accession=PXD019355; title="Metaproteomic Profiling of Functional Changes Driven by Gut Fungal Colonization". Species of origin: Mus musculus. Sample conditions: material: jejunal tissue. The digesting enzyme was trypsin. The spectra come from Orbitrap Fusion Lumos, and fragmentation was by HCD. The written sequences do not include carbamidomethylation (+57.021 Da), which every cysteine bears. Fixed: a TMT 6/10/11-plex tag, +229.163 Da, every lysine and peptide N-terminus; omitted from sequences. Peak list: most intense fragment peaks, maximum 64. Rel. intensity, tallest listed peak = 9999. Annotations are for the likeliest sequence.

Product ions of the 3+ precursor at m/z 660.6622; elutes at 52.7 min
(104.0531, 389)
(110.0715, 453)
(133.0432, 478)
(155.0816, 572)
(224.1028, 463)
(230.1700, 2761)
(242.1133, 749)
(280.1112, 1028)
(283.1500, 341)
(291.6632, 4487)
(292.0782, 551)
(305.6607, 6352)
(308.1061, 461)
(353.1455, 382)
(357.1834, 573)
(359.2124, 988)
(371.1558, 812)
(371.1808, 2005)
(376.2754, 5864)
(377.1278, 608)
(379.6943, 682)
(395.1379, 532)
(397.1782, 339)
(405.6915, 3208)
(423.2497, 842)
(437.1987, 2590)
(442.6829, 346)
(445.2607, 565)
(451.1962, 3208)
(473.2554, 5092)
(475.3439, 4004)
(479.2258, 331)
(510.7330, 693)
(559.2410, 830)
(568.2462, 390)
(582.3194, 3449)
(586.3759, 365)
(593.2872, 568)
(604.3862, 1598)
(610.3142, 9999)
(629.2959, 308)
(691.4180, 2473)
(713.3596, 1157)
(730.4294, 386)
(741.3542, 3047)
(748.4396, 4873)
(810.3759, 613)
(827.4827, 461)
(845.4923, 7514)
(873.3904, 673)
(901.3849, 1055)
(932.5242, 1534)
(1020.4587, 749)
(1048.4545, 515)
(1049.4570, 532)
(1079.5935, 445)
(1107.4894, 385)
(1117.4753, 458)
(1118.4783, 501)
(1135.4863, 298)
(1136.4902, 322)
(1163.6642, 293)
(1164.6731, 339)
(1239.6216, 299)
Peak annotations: 104.0531 (M immonium) | 110.0715 (H immonium) | 133.0432 (C(cam) immonium) | 155.0816 (int. PG) | 224.1028 (int. SPG-H2O) | 230.1700 (tag ion) | 242.1133 (int. SPG) | 280.1112 (int. CF-CO) | 292.0782 (int. MC) | 305.6607 (b(3)²⁺) | 308.1061 (int. CF) | 359.2124 (b(1)) | 371.1558 (int. PGSE) | 371.1808 (b(4)²⁺) | 376.2754 (y(1)) | 377.1278 (int. CFS-H2O) | 395.1379 (int. CFS) | 423.2497 (y(6)²⁺) | 442.6829 (b(5)-NH3²⁺) | 445.2607 (a(2)) | 451.1962 (b(5)²⁺) | 473.2554 (b(2)) | 475.3439 (y(2)) | 559.2410 (b(7)-H2O²⁺) | 568.2462 (b(7)²⁺) | 582.3194 (a(3)) | 586.3759 (y(3)-H2O) | 593.2872 (b(3)-NH3) | 604.3862 (y(3)) | 610.3142 (b(3)) | 691.4180 (y(4)) | 713.3596 (a(4)) | 730.4294 (y(5)-H2O) | 741.3542 (b(4)) | 748.4396 (y(5)) | 827.4827 (y(6)-H2O) | 845.4923 (y(6)) | 873.3904 (a(5)) | 901.3849 (b(5)) | 932.5242 (y(7)) | 1020.4587 (a(6)) | 1048.4545 (b(6)) | 1049.4570 (b(6) iso1) | 1079.5935 (y(8)) | 1107.4894 (a(7)) | 1117.4753 (b(7)-H2O) | 1118.4783 (b(7)-H2O iso1) | 1135.4863 (b(7)) | 1136.4902 (b(7) iso1) | 1239.6216 (y(9))
Peptide: ENHMCFSPGSEVK
How sure: firm, 99%
Other candidates: none found
Theoretical neutral mass: 1978.9647 Da
Precursor mass error: +0.1 ppm
Share of listed intensity explained: 85%
Bonds covered: 12 of 12
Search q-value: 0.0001
Protein match: Galectin-2 (Lgals2, Q9CQW5)
Residues: 71-83
Order not shown by the fragments: none